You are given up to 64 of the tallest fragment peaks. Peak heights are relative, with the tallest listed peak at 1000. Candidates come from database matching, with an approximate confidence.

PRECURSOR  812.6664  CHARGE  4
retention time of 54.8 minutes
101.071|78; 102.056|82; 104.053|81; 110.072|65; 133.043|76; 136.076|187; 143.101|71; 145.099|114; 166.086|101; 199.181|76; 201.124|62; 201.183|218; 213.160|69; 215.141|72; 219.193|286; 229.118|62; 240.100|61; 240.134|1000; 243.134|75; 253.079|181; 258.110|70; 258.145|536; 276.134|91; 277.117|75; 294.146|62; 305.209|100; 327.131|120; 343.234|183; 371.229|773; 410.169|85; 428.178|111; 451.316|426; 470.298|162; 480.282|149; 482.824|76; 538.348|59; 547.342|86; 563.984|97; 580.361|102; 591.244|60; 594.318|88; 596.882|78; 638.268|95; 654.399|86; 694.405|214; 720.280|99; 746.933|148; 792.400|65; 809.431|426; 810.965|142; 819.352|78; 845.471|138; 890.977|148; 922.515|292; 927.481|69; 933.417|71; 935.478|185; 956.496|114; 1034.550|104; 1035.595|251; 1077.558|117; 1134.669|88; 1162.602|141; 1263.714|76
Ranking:
* [+304.2054]-K[+304.2054]QVEVDGQQC[+57.0215]MLEILDTAGTEQF 0.90
Modified residues: an iTRAQ 8-plex tag on the N-terminus, an iTRAQ 8-plex tag on K1 and carbamidomethylation on C10; Theoretical neutral mass: 3246.6362 Da; Precursor mass error: +0.1 ppm; Intensity explained: 17%; Bond coverage: 11 of 22; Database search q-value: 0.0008; Precursor neutral mass: 3246.636 Da; Termini: one end was not made by the enzyme; Order not shown by the fragments: K1-V3, G7-Q8, L12-E13, I14-E21
Peak labels: 166.086 is y1; 294.146 is y2; 482.824 is b3^2; 547.342 is b4^2; 596.882 is b5^2; 654.399 is b6^2; 746.933 is b8^2; 810.965 is b9^2; 890.977 is b10^2; 956.496 is b11^2; 1077.558 is b13^2; 276.134 is y2-H2O; 277.117 is y2-NH3; 538.348 is b4-H2O^2; 101.071 is immonium Q; 102.056 is immonium E; 104.053 is immonium M; 133.043 is immonium C(cam)

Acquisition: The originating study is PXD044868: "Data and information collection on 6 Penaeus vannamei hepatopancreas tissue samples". Origin (species): Penaeus vannamei. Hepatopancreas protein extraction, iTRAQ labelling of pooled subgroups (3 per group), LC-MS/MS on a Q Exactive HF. The sample: material: hepatopancreas; treatment: white spot syndrome virus infection; time: 12 h post infection. Peptides were generated by digestion with trypsin. Instrument of acquisition: Q Exactive HF.